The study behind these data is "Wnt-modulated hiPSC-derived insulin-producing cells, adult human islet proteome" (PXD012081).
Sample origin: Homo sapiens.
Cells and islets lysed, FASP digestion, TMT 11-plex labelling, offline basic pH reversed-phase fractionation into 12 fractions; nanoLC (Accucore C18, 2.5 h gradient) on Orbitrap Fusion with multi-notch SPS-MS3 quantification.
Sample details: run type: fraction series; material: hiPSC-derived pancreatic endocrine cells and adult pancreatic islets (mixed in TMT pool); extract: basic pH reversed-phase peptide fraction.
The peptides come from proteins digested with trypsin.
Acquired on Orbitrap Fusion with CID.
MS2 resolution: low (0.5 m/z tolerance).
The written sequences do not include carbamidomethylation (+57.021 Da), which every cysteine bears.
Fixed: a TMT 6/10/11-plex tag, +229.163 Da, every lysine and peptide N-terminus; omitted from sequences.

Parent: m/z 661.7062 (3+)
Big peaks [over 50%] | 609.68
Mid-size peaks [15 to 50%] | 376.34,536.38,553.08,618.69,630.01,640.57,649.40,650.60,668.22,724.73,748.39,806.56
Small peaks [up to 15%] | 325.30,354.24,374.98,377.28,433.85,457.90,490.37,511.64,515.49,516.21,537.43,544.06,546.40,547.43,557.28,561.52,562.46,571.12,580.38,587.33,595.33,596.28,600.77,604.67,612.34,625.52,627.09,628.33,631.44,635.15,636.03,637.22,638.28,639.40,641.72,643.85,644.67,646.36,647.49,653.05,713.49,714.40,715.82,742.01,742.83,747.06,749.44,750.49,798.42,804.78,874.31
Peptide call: SQTLSQM[Oxidation]TIVLCK [99%]
PTMs: oxidation on M7
Chemical formula: C79[13C]8H153N19[15N]2O26S2
Theoretical neutral mass: 1982.0946 Da
Precursor mass error: +1.1 ppm
Share of listed intensity explained: 55%
Bond coverage: 4 of 12
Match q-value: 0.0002
Species: Homo sapiens
Measured neutral mass: 1982.097 Da
Order not fixed by the main ion series: S1-I9
Ion assignments: y1 +K (376.34), y2 +C (536.38), y3 +L (649.40), y4 +V (748.39), b9++ (618.69), b10++ +V (668.22), b11++ +L (724.73), b12++ +C (804.78), b8-H2O++ (553.08), b9-H2O++ (609.68), y1 isotope (377.28), y2 isotope (537.43), y4 isotope (749.44)